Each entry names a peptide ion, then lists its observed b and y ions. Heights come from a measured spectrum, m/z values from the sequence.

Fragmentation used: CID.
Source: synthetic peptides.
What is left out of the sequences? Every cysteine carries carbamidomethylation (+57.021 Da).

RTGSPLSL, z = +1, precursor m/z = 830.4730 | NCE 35
258.156=50 "b2+";
315.178=50 "b3+";
402.210=160 "b4+";
429.271=180 "y4+";
499.262=20 "b5+";
573.324=60 "y6+";
612.346=110 "b6+";
674.372=70 "y7+";
699.378=999 "b7+"

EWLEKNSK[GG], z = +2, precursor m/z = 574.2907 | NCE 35
261.156=509 "y1+";
316.129=280 "b2+";
343.679=30 "b5++";
348.188=210 "y2+";
416.730=410 "y6++";
429.213=130 "b3+";
444.217=250 "b7++";
462.231=350 "y3+";
509.769=180 "y7++";
558.256=250 "b4+";
590.326=749 "y4+";
686.351=50 "b5+";
719.368=999 "y5+";
800.394=100 "b6+";
832.452=889 "y6+";
887.426=529 "b7+"

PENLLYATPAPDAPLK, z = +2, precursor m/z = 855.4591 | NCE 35
260.197=10 "y2+";
341.146=110 "b3+";
357.250=90 "y3+";
428.287=130 "y4+";
454.230=150 "b4+";
455.256=30 "y9++";
543.314=40 "y5+";
567.314=180 "b5+";
572.306=20 "y11++";
628.848=40 "y12++";
640.366=140 "y6+";
685.390=60 "y13++";
711.404=50 "y7+";
730.377=320 "b6+";
742.411=120 "y14++";
801.414=280 "b7+";
806.933=100 "y15++";
808.456=999 "y8+";
902.462=250 "b8+";
909.504=569 "y9+";
980.541=629 "y10+";
999.515=40 "b9+";
1070.552=100 "b10+";
1143.604=739 "y11+";
1167.604=30 "b11+";
1256.688=240 "y12+";
1282.631=90 "b12+";
1353.668=80 "b13+";
1369.773=30 "y13+";
1450.721=20 "b14+";
1483.816=30 "y14+";
1563.805=50 "b15+"

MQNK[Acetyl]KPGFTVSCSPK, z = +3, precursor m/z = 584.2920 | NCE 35
244.166=10 "y2+";
260.106=100 "b2+";
374.149=20 "b3+";
385.205=10 "b6++";
413.716=10 "b7++";
487.250=50 "b8++";
491.228=30 "y4+";
537.774=20 "b9++";
540.263=170 "y10++";
544.255=50 "b4+";
578.260=210 "y5+";
604.311=90 "y11++";
672.350=20 "b5+";
677.329=70 "y6+";
689.363=60 "y12++";
746.385=999 "y13++";
754.355=10 "b13++";
769.403=90 "b6+";
778.376=60 "y7+";
802.882=70 "b14++";
810.414=180 "y14++";
1079.519=60 "y10+"

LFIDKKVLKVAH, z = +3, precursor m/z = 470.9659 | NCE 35
156.077=90 "y1+";
227.114=40 "y2+";
227.642=10 "y4++";
261.160=30 "b2+";
284.184=40 "y5++";
326.182=60 "y3+";
333.719=90 "y6++";
374.244=20 "b3+";
397.766=80 "y7++";
422.768=40 "b7++";
454.277=110 "y4+";
461.813=140 "y8++";
489.271=20 "b4+";
519.327=260 "y9++";
543.358=60 "b9++";
567.361=120 "y5+";
592.892=999 "b10++";
617.366=20 "b5+";
628.410=200 "b11++";
666.430=80 "y6+";
745.461=30 "b6+";
794.525=90 "y7+";
844.529=20 "b7+";
957.613=20 "b8+"

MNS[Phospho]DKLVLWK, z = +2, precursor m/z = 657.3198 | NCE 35
246.091=180 "b2+";
328.609=120 "b5++";
329.718=30 "y5++";
333.192=619 "y2+";
385.151=50 "b6++";
393.765=50 "y6++";
413.089=150 "b3+";
446.276=999 "y3+";
451.279=100 "y7++";
528.116=340 "b4+";
534.778=609 "y8++";
545.345=470 "y4+";
584.267=70 "b9++";
591.800=320 "y9++";
769.295=160 "b6+";
786.524=480 "y6+";
868.363=420 "b7+";
901.551=529 "y7+";
981.448=480 "b8+";
1068.549=180 "y8+";
1167.527=430 "b9+";
1182.592=20 "y9+"

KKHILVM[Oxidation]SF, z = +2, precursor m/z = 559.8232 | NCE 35
166.086=75 "y1+";
253.118=225 "y2+";
254.174=50 "b4++";
257.197=275 "b2+";
360.250=125 "b6++";
394.256=100 "b3+";
400.154=524 "y3+";
433.768=524 "b7++";
477.284=450 "b8++";
495.776=50 "y8++";
499.222=275 "y4+";
507.340=524 "b4+";
612.306=250 "y5+";
620.424=549 "b5+";
719.493=999 "b6+";
725.390=150 "y6+";
862.449=549 "y7+";
866.528=275 "b7+";
953.560=25 "b8+";
990.544=200 "y8+"

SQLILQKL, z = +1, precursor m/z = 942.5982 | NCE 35
329.182=699 "b3+";
388.255=180 "y3+";
442.266=929 "b4+";
501.340=739 "y4+";
555.350=929 "b5+";
614.424=270 "y5+";
683.409=999 "b6+";
727.508=410 "y6+";
811.504=410 "b7+"